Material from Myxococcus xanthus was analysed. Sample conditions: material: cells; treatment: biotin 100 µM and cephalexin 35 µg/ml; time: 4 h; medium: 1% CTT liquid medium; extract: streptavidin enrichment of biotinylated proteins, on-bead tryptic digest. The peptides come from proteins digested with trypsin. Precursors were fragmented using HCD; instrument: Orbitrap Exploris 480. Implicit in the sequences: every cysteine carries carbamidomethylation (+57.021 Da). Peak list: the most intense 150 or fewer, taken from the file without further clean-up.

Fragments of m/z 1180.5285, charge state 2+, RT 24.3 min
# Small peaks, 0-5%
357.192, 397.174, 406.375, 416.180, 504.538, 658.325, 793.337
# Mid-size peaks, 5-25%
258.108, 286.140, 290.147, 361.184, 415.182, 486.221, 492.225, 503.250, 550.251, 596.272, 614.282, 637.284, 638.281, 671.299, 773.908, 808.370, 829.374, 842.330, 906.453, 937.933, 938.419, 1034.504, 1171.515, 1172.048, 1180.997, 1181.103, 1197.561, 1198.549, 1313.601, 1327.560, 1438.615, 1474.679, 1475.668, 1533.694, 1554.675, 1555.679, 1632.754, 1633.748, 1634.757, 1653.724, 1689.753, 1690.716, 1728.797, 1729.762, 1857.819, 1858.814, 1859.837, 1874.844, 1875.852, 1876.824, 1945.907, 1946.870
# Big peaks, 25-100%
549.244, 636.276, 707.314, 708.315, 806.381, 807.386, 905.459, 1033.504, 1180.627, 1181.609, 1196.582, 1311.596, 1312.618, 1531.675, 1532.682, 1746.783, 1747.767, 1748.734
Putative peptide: DLGEAQGGTGYDYQVVASGMADR
Est. probability: 99%
Chemical formula: C98H150N28O38S
Theoretical neutral mass: 2359.0387 Da
Mass error: +1.6 ppm
Share of listed intensity explained: 67%
Backbone bonds with an ion: 19 of 22
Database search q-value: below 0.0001
Protein match: Protein-export membrane protein SecF (secF, A0AAE6KTR8)
Protein's organism: Myxococcus xanthus
Neutral mass: 2359.042 Da
Stretches of unproven order: D1-G3, D22-R23
Annotation: 707.314 y7; 1746.783 y17; 806.381 y8; 636.276 y6; 1531.675 y14; 1532.682 y14 isotope; 905.459 y9; 1311.596 y12; 549.244 y5; 1196.582 y11; 708.315 y7 isotope; 807.386 y8 isotope; 1033.504 y10; 1689.753 y16; 415.182 b4; 258.108 int(GEA); 486.221 b5; 1875.852 y18 isotope; 361.184 y3; 1633.748 y15 isotope; 1632.754 y15; 286.140 b3; 1034.504 y10 isotope; 614.282 b6; 1874.844 y18; 290.147 y2; 637.284 y6 isotope; 1474.679 y13; 1533.694 y14 2nd isotope; 1327.560 b13; 1857.819 y18-NH3; 1858.814 y18-NH3 isotope; 1554.675 b15; 492.225 y4; 1634.757 y15 2nd isotope; 1653.724 b16; 1728.797 y17-H2O; 671.299 b7; 1945.907 y19; 1171.515 precursor-H2O(2+); 829.374 b9; 1555.679 b15 isotope; 937.933 y18(2+); 808.370 y15-NH3(2+); 550.251 y5 isotope; 1729.762 y17-NH3; 596.272 b6-H2O; 397.174 b4-H2O